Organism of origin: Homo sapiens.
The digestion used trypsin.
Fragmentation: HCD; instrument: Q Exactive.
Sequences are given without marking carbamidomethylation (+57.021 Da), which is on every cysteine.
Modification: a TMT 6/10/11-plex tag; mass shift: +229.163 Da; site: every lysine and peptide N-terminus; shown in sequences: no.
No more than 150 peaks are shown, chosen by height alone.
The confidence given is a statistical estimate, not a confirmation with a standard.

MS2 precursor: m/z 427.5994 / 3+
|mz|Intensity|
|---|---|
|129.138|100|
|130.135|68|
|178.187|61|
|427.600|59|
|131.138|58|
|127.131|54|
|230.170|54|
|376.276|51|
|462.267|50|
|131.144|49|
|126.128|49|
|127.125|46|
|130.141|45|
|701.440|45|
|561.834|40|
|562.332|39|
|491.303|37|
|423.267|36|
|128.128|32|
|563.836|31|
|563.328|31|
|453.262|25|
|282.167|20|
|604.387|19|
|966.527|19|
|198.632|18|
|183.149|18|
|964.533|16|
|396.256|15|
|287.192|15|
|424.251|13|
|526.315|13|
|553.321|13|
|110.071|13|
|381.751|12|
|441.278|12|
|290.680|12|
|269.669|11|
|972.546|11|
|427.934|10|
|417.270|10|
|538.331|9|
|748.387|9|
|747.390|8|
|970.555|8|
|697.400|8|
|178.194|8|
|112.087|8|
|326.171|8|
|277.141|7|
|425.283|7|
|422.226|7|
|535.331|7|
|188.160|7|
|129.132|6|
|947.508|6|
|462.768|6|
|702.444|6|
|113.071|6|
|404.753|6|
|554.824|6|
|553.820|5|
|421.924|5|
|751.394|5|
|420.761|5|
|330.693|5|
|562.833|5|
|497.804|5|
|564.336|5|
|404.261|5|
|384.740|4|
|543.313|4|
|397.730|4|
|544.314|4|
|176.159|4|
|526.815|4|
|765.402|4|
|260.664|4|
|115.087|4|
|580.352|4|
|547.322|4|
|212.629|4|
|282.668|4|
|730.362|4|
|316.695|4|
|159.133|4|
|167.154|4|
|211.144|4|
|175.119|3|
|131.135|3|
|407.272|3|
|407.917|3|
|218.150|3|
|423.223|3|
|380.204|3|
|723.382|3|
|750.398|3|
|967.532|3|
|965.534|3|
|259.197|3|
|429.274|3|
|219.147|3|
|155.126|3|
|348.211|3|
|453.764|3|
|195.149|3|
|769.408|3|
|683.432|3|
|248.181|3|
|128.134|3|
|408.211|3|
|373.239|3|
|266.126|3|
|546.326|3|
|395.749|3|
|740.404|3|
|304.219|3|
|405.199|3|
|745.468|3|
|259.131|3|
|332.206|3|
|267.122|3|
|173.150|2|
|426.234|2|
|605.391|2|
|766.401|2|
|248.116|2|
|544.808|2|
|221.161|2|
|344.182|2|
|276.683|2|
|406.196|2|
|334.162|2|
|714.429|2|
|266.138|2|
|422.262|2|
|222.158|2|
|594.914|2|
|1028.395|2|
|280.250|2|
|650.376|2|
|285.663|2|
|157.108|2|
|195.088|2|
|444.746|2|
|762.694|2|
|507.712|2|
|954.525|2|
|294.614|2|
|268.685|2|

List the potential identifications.
#1 GHRPLDK [99%]

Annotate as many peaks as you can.
110.07 [imm. H], 112.09 [imm. R-NH3], 126.13 [tag reporter], 127.13 [tag reporter], 127.13 [tag reporter], 128.13 [tag reporter], 128.13 [tag reporter], 129.13 [tag reporter], 129.14 [tag reporter], 130.14 [tag reporter], 130.14 [tag reporter], 131.14 [tag reporter], 131.14 [tag reporter], 131.14 [tag reporter], 212.63 [b2²⁺], 230.17 [whole tag], 259.20 [a1], 282.17 [b3-NH3²⁺], 282.67 [b3-NH3²⁺ M+1], 287.19 [b1], 290.68 [b3²⁺], 326.17 [internal-PLD], 330.69 [b4-NH3²⁺], 332.21 [y6³⁺], 376.28 [y1], 395.75 [b5²⁺], 396.26 [a2], 420.76 [y5-NH3²⁺], 421.92 [p-NH3³⁺], 422.26 [p-NH3³⁺ M+1], 424.25 [b2], 427.60 [p³⁺], 427.93 [p³⁺ M+1], 429.27 [y5²⁺], 444.75 [b6-NH3²⁺], 453.26 [b6²⁺], 453.76 [b6²⁺ M+1], 491.30 [y2], 497.80 [y6²⁺], 563.33 [b3-NH3], 564.34 [b3-NH3 M+1], 580.35 [b3], 604.39 [y3], 605.39 [y3 M+1], 683.43 [y4-H2O], 701.44 [y4], 702.44 [y4 M+1]